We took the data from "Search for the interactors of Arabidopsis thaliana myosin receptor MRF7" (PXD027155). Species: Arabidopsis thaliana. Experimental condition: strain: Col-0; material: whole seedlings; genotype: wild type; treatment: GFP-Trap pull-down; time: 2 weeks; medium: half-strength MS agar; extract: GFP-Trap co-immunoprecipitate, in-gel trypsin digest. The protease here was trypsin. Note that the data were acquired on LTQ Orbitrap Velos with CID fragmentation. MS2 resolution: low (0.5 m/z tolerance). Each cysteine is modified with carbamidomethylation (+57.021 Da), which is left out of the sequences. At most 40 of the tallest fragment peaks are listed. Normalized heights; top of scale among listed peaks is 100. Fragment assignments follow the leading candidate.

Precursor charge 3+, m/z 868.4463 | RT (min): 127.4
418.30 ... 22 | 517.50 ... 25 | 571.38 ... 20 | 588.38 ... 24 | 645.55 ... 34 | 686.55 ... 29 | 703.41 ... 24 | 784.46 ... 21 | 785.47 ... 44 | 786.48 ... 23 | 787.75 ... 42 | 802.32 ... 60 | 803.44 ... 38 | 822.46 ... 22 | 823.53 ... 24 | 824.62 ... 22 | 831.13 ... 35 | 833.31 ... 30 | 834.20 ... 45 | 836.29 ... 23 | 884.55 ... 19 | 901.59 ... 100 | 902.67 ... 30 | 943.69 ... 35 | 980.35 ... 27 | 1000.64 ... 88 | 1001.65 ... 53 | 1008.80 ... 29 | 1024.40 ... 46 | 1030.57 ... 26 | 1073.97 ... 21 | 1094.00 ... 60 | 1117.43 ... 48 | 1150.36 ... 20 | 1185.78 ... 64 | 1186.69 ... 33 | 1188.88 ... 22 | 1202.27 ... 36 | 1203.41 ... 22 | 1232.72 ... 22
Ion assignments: b8 or y17++ (901.59), y10 (1000.64), y12 or b22++ (1185.78), b20++ (1094.00), b14++ (802.32), y10 13C (1001.65), b7-NH3 (785.47), y15++ (787.75), b15++ (831.13), y9 (943.69), y6 (645.55), y13++ (686.55), y19++ (1008.80), b18++ (980.35), b9 (1030.57), y5 (517.50), b6 (703.41), b5 (588.38), b7-NH3 13C (786.48), y22++ (1188.88), y4 (418.30), b11 (1232.72), b7-H2O (784.46), b5-NH3 (571.38), b21++ (1150.36), b8-NH3 (884.55)
Plausible peptides:
- LNFNVDVVESDWGQGANLQVLASK - very strong, 99%
PTMs: none; Elemental formula: C115H179N31O38; Error: +5.5 ppm; Cleavages seen: 11 of 23; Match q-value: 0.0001; Measured neutral mass: 2602.317 Da; Stretches of unproven order: L1-N2, F3-V5, V7-E9, S10-D11, W12-Q14, A16-L18, A22-K24